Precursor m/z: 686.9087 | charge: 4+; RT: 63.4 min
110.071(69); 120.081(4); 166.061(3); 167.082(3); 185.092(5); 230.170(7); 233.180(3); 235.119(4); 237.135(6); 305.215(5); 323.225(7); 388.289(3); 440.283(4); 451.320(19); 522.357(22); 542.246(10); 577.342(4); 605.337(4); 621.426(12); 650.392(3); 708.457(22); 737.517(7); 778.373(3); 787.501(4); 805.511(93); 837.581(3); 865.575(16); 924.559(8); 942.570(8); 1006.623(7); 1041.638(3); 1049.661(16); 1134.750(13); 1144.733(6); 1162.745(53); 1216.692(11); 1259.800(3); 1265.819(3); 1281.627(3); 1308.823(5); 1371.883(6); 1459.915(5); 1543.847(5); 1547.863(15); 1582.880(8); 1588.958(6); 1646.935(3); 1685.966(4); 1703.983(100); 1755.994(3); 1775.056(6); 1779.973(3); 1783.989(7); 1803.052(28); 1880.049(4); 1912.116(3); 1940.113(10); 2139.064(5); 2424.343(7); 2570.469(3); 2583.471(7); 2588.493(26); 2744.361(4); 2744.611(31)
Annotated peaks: {"y1 +K(tmtpro)": 451.320, "y2 +A": 522.357, "y3 +V": 621.426, "y4 +S": 708.457, "y5 +P": 805.511, "y6 +H": 942.570, "y7 +V": 1041.638, "y12": 1582.880, "y15 +PSL": 1880.049, "b1 +(tmtpro)-K(tmtpro)": 737.517, "b2 +Q": 865.575, "b4 +PS": 1049.661, "b5 +L": 1162.745, "b6 +P": 1259.800, "b8 +LS": 1459.915, "b9 +E": 1588.958, "b10 +D": 1703.983, "b11 +V": 1803.052, "b12 +H": 1940.113, "y5-H2O": 787.501, "y6-H2O": 924.559, "b5-H2O": 1144.733, "b10-H2O": 1685.966, "a2": 837.581, "a5": 1134.750, "a11": 1775.056, "a12": 1912.116, "parent": 2744.611, "internal-PS-H2O": 167.082, "internal-PS": 185.092, "internal-HP": 235.119, "internal-VH": 237.135, "internal-PLSED": 542.246, "imm(H)": 110.071, "cleaved tag": 305.215}
Sequence: (tmtpro)-K(tmtpro)QPSLPLSEDVHPSVAK(tmtpro)
Est. probability: 99%
Modified residues: a TMTpro tag on the N-terminus, a TMTpro tag on K1 and a TMTpro tag on K17; Chemical formula: C105[13C]21H209N25[15N]6O35; Precursor mass error: +0.1 ppm; Share of listed intensity explained: 78%; Protein match: BAG family molecular chaperone regulator 5 (Bag5, Q5QJC9); Location: 169-185

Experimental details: The sample comes from Rattus norvegicus. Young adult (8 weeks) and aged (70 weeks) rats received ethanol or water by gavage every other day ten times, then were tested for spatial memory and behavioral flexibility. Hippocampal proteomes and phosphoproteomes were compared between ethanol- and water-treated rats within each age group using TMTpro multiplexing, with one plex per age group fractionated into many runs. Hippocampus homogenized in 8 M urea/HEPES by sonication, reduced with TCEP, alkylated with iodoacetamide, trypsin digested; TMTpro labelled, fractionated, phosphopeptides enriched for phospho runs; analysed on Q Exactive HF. Recorded for this sample: material: hippocampus; time: young adult (8 weeks old at start); tmt mix: ethanol gavage and water gavage rats; fraction: 9. Protein cleavage by trypsin. The peptides were measured on Q Exactive HF.